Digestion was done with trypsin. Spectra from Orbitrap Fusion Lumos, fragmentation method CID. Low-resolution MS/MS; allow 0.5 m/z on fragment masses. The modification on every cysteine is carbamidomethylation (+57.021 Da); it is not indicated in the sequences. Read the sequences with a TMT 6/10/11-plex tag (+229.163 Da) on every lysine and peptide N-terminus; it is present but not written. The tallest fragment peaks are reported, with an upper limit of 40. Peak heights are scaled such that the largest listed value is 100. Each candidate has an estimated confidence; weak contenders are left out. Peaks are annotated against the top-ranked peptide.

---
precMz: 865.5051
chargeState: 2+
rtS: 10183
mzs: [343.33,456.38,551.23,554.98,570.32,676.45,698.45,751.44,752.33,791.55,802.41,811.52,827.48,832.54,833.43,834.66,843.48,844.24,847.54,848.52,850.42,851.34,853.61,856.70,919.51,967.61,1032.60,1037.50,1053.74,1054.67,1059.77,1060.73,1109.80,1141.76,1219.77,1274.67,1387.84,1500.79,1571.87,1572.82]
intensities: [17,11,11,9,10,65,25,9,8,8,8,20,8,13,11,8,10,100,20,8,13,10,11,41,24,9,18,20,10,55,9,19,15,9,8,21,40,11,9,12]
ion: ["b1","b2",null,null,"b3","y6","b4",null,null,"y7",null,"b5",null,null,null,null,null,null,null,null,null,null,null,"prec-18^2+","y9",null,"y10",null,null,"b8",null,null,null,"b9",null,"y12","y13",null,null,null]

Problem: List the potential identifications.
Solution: ILNQLGADSLTSLR
Confidence: firm
Close rivals: n/a